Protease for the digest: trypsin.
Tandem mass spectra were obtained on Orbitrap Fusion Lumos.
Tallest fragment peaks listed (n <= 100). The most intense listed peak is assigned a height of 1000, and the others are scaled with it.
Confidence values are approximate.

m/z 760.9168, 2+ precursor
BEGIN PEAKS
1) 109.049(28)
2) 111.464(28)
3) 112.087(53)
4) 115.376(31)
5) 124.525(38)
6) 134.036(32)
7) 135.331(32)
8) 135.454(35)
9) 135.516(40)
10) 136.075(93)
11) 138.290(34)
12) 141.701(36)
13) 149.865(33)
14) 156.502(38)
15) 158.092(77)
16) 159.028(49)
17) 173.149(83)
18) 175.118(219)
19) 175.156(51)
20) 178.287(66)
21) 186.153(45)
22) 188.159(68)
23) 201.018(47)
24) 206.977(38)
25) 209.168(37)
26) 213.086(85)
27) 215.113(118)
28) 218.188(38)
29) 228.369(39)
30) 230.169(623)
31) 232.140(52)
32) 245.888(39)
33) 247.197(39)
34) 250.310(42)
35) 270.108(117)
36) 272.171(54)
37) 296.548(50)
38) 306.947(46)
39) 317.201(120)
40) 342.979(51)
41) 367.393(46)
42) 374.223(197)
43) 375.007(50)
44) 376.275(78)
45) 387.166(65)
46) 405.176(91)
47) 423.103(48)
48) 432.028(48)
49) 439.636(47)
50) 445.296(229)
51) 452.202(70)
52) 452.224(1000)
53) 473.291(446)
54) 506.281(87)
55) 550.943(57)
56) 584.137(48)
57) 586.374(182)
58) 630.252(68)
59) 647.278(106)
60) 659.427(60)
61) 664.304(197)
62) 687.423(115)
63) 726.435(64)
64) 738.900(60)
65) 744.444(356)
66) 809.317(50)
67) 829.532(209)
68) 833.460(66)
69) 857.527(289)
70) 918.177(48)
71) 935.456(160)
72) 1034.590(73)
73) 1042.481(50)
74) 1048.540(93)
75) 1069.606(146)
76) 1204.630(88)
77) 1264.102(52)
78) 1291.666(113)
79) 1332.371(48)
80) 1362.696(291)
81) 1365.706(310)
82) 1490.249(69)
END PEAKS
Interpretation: [TMT6plex]-SGVLTGLPDGYGR (99%)
Modifications: a TMT 6/10/11-plex tag on the N-terminus; Error: -0.5 ppm; Share of listed intensity explained: 62%; Bonds covered: 10 of 12; Observed mass: 1519.819 Da; Stretches of unproven order: P8-D9, G10-Y11
Explained peaks: 112.087 (imm. R-NH3); 136.075 (imm. Y); 158.092 (y1-NH3); 175.118 (y1); 213.086 (internal PD); 215.113 (y2-NH3); 230.169 (tag ion); 232.140 (y2); 270.108 (internal PDG); 317.201 (b1); 374.223 (b2); 445.296 (a3); 452.224 (y4); 473.291 (b3); 586.374 (b4); 647.278 (y6-NH3); 659.427 (a5); 664.304 (y6); 687.423 (b5); 726.435 (b6-H2O); 744.444 (b6); 829.532 (a7); 857.527 (b7); 935.456 (y9); 1048.540 (y10); 1069.606 (b9); 1204.630 (y12)